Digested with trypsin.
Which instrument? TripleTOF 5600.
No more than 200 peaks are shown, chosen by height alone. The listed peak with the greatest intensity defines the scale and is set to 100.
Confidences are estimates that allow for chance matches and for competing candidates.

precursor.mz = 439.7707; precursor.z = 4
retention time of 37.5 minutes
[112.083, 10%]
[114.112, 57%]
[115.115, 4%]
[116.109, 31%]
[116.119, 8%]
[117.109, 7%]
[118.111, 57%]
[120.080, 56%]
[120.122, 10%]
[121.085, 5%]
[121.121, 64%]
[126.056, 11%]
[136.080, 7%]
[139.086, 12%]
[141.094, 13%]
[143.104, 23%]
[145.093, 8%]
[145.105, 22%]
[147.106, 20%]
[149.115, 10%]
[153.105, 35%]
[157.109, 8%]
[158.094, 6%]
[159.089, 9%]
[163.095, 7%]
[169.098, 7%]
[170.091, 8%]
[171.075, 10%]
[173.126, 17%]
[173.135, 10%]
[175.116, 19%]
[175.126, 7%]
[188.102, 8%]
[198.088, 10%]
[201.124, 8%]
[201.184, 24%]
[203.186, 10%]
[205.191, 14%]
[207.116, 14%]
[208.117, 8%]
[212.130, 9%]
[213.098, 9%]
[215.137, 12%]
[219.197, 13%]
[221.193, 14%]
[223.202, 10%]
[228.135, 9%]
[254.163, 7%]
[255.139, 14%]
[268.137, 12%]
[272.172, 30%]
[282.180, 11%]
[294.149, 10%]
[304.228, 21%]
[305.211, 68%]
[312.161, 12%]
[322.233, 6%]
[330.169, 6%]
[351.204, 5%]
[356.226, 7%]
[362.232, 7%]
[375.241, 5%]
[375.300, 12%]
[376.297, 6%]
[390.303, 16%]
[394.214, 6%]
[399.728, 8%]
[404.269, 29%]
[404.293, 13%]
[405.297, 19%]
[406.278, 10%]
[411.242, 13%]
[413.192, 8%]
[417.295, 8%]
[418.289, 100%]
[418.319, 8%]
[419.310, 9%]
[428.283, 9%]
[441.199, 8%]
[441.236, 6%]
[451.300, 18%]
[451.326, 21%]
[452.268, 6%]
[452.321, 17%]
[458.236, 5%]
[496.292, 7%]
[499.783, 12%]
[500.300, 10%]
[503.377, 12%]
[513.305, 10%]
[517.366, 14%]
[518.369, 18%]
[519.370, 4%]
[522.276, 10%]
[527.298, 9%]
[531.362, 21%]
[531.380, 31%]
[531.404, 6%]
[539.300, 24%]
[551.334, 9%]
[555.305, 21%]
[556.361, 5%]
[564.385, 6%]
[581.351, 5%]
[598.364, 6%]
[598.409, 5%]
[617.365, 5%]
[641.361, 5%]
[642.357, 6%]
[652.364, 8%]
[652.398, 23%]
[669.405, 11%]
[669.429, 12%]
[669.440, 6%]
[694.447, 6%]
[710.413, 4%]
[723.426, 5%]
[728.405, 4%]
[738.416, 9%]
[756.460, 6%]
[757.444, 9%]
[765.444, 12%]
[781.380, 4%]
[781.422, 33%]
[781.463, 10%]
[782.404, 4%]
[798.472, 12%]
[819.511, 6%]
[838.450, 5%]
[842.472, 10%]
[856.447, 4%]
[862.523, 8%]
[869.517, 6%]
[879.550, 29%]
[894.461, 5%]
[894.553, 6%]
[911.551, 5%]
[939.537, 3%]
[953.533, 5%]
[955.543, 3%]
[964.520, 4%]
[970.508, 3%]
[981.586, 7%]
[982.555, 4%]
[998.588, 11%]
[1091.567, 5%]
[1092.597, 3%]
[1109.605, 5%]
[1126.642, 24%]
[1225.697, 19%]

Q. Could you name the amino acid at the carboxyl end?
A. Arginine, written R.

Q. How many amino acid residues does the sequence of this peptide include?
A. A total of 12 residues.

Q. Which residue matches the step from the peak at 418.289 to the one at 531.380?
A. Spacing 113.091 -> leucine or isoleucine (L/I), residue mass 113.084.

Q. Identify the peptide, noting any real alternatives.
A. (itraq8)-LLVQSIELQRPR [0.99]

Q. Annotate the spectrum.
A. 418.289 b1, 305.211 tag ion, 121.121 reporter ion, 114.112 reporter ion, 118.111 reporter ion, 781.422 y6-NH3, 116.109 reporter ion, 531.380 b2, 272.172 y2, 1126.642 y9, 539.300 y4-NH3, 652.398 y5-NH3, 555.305 y9-NH3(2+), 175.116 y1, 1225.697 y10, 390.303 a1, 255.139 y2-NH3, 411.242 y3-NH3, 798.472 y6, 499.783 y8(2+), 503.377 a2, 669.405 y5, 998.588 y8, 120.122 reporter ion, 157.109 y1-H2O, 399.728 y6(2+), 116.119 reporter ion, 117.109 reporter ion, 158.094 y1-NH3, 911.551 y7, 1109.605 y9-NH3, 115.115 reporter ion

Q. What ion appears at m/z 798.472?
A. m/z 798.472 = y6; the last 6 residues (ELQRPR), charge 1+.

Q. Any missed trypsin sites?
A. None present.